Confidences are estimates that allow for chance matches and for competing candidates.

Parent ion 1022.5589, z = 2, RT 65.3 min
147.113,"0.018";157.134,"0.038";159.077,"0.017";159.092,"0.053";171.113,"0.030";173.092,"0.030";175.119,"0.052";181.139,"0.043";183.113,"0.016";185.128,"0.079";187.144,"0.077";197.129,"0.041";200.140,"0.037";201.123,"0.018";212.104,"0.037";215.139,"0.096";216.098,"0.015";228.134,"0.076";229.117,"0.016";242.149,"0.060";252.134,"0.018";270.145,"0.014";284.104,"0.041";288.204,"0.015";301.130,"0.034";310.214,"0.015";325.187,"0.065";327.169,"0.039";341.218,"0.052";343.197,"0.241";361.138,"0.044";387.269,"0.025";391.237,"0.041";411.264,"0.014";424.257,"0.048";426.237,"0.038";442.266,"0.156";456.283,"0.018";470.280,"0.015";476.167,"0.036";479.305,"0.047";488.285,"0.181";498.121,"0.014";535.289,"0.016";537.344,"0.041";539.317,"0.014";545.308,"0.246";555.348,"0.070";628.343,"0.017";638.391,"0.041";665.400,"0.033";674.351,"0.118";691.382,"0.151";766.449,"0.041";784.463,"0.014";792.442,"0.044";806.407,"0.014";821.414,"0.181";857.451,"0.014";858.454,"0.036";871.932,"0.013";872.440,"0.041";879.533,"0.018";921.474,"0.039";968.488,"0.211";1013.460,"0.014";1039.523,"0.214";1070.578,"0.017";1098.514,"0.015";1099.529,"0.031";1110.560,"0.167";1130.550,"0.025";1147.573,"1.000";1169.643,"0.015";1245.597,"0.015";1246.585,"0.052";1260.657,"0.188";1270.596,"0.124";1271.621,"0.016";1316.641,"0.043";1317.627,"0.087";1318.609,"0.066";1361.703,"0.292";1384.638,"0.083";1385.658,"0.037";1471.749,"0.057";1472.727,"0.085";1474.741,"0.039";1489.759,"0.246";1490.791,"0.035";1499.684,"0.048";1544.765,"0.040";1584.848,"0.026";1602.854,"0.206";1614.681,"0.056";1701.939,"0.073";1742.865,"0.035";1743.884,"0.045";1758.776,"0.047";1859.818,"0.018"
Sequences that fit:
1. TLQVLQTLPEENYQVLR (confidence 99%)
Modified residues: none
Theoretical neutral mass: 2043.1001 Da
Error: +1.6 ppm
Protein's organism: Homo sapiens
Neutral mass: 2043.103 Da
Marked peaks: 1147.573: y9, 1361.703: y11, 1489.759: y12, 343.197: b3, 1602.854: y13, 1260.657: y10, 442.266: b4, 215.139: b2, 1472.727: y12-NH3, 187.144: a2, 228.134: int. QV, 1701.939: y14, 555.348: b5, 325.187: b3-H2O, 242.149: int. LQ, 1471.749: y12-H2O, 175.119: y1, 341.218: int. LQV, 424.257: b4-H2O, 792.442: y6, 537.344: b5-H2O, 197.129: b2-H2O, 766.449: b7-H2O, 921.474: y7, 200.140: int. QV-CO, 665.400: b6-H2O, 1584.848: y13-H2O, 1130.550: y9-NH3, 387.269: y3, 879.533: b8-H2O, 456.283: int. LQTL, 288.204: y2, 784.463: b7

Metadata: The sample was taken from Homo sapiens. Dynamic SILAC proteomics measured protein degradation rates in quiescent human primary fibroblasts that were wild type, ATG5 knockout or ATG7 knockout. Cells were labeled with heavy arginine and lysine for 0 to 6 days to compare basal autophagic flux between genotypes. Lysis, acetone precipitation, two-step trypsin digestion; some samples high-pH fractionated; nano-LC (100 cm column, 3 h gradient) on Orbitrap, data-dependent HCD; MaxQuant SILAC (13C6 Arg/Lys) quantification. Sample details: strain: HCA2-hTert; material: primary fibroblasts; genotype: ATG7 knockout; treatment: heavy SILAC labeling (13C6 Arg, 13C6 Lys); time: 2 days of labeling; medium: SILAC MEM with 15% dialyzed FBS; setting: confluent quiescent culture. The data were collected using HCD fragmentation.